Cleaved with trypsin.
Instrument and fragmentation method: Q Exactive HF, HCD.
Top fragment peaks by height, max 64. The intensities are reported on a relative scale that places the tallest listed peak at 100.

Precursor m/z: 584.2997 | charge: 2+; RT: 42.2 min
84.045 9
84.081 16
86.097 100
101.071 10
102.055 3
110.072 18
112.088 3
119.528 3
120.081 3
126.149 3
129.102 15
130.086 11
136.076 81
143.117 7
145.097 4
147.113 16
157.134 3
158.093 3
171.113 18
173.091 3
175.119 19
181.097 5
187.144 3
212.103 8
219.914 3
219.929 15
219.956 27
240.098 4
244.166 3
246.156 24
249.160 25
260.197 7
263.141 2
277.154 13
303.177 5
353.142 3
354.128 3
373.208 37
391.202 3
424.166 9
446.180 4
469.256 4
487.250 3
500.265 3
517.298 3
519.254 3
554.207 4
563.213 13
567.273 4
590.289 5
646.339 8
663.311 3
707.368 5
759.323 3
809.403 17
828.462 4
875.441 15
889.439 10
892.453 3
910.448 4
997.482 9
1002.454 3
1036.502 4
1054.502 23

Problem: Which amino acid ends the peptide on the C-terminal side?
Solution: K = lysine.

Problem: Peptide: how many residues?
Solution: 10 amino acid residues.

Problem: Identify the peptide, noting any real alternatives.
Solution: {"IGSTYEQELK": "confident, 99%"}

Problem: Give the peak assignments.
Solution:
y1 +K	147.11
y2 +L	260.20
y4 +QE	517.30
y5 +E	646.34
y6 +Y	809.40
y7 +T	910.45
y8 +S	997.48
y9 +G	1054.50
b2 +IG	171.11
y1-H2O	129.10
y1-NH3	130.09
y9-H2O	1036.50
a2	143.12
E-H2O immonium	84.05
K-NH3 immonium	84.08
L/I immonium	86.10
Q immonium	101.07
E immonium	102.06
Y immonium	136.08

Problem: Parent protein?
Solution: UDP-N-acetylglucosamine diphosphorylase (mmy, Q8IGT8), residues 394 to 403.

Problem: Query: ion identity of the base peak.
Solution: m/z 86.097: L/I immonium, the immonium ion of leucine or isoleucine.